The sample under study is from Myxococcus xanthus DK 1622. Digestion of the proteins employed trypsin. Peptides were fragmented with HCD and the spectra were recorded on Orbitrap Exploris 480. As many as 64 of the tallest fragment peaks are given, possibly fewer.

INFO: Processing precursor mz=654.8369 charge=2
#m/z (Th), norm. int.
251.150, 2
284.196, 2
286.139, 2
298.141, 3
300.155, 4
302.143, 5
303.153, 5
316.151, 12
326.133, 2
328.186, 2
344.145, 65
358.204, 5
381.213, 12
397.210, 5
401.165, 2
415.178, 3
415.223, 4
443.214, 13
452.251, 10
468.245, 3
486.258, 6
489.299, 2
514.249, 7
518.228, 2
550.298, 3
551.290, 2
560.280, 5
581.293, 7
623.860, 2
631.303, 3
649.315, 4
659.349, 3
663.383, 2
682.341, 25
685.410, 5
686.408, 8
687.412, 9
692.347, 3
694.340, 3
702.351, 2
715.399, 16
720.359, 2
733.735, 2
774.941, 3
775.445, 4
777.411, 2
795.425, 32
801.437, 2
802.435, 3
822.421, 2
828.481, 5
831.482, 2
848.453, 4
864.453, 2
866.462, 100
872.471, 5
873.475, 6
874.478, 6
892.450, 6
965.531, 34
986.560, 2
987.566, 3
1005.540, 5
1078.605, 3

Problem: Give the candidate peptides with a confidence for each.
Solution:
1. DDLVALTEAYAK (prob. 99%)

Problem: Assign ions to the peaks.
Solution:
mz,ion
284.196,internal LVA
316.151,a3
326.133,b3-H2O
328.186,internal DLV
344.145,b3
381.213,y3
443.214,b4
452.251,y4
486.258,a5
514.249,b5
581.293,y5
682.341,y6
777.411,y7-H2O
795.425,y7
848.453,y8-H2O
866.462,y8
965.531,y9
1078.605,y10

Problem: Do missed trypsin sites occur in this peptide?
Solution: No, none.

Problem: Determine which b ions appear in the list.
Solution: b3, b4 and b5.

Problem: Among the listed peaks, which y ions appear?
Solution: y3, y4, y5, y6, y7, y8, y9 and y10.